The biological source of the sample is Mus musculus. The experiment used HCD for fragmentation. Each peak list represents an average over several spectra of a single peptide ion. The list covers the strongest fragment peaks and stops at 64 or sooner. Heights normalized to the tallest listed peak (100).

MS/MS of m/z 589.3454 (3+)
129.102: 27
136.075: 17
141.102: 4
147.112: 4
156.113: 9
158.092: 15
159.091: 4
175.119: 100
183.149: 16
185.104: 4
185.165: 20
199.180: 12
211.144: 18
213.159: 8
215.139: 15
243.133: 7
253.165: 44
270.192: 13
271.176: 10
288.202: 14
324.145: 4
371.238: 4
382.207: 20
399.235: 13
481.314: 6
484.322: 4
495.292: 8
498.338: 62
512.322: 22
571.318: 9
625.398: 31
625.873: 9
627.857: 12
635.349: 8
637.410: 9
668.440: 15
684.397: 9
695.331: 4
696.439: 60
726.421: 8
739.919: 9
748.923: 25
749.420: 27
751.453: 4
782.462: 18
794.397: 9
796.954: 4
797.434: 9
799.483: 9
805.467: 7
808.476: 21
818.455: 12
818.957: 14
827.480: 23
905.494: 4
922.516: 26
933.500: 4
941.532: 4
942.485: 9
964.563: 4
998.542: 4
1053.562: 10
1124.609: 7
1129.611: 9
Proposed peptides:
1) IREILAMNGNRPILR	0.99
PTMs: none | Explained intensity: 77%
Assignments: y1-NH3 (158.09); y1-NH3 iso1 (159.09); y1 (175.12); int(PI-CO) (183.15); int(PI) (211.14); int(EI-CO) (215.14); int(EI) (243.13); b2-NH3 (253.17); b2 (270.19); y2-NH3 (271.18); y2 (288.20); a3 (371.24); b3-NH3 (382.21); b3 (399.24); y4-NH3 (481.31); a4 (484.32); b4-NH3 (495.29); y4 (498.34); b4 (512.32); y10 2+ (571.32); b5 (625.40); y11 2+ (627.86); y5-NH3 (637.41); a6 (668.44); y12 2+ (684.40); b6 (696.44); b13 2+ (739.92); y13 2+ (748.92); y13 2+ iso1 (749.42); y6-NH3 (751.45); a7 (799.48); y7-NH3 (808.48); y14-NH3 2+ (818.46); y14-NH3 2+ iso1 (818.96); b7 (827.48); y8-NH3 (922.52); b8 (941.53); b9 (998.54); y9-NH3 (1053.56); y10-NH3 (1124.61)